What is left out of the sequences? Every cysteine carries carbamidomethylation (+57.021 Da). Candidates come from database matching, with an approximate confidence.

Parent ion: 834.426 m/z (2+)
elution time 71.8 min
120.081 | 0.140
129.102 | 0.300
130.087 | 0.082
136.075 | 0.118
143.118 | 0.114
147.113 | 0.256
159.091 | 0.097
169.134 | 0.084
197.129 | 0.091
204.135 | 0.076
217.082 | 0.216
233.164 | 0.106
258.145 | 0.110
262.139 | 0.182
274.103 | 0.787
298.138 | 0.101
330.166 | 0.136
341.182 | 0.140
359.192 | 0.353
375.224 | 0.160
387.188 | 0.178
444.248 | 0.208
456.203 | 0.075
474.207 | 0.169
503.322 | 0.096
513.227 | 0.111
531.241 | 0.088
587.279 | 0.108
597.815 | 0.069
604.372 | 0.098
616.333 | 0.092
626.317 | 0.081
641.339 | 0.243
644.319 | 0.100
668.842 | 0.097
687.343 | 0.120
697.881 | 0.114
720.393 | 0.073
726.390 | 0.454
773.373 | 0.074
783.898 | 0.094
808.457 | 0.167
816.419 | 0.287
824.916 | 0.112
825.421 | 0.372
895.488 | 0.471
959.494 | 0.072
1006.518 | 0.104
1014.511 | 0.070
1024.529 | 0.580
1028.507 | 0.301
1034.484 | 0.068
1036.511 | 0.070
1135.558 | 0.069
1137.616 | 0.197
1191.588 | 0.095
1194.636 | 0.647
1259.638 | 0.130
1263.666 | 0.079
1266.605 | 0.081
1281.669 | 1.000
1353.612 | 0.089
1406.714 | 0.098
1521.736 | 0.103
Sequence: TDGLSGLESGFTKLDK
ID confidence: 0.99
PTMs: none; Formula: C72H118N18O27; Calculated mass: 1666.8414 Da; Intensity explained: 73%; Bonds covered: 14 of 15; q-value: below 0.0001; Observed mass: 1666.837 Da; Residues the ladder does not order: G10-F11
Peak identities:
| m/z | ion |
|---|---|
| 120.081 | F immonium |
| 129.102 | y1-H2O |
| 130.087 | y1-NH3 |
| 147.113 | y1 |
| 217.082 | b2 |
| 258.145 | GLS internal |
| 262.139 | y2 |
| 274.103 | b3 |
| 330.166 | LES internal |
| 359.192 | a4 |
| 375.224 | y3 |
| 387.188 | b4 |
| 456.203 | b5-H2O |
| 503.322 | y4 |
| 513.227 | b6-H2O |
| 531.241 | b6 |
| 597.815 | y11^2 |
| 604.372 | y5 |
| 616.333 | a7 |
| 626.317 | b7-H2O |
| 641.339 | y12^2 |
| 644.319 | b7 |
| 697.881 | y13^2 |
| 726.390 | y14^2 |
| 773.373 | b8 |
| 783.898 | y15^2 |
| 808.457 | y7 |
| 825.421 | precursor-H2O^2 |
| 895.488 | y8 |
| 1006.518 | y9-H2O |
| 1024.529 | y9 |
| 1137.616 | y10 |
| 1194.636 | y11 |
| 1263.666 | y12-H2O |
| 1281.669 | y12 |
| 1406.714 | b14 |
| 1521.736 | b15 |

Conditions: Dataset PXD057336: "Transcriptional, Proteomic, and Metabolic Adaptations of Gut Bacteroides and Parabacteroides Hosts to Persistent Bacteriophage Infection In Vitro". The proteins underwent trypsin digestion. Note that the data were acquired on Orbitrap Exploris 480 with HCD fragmentation.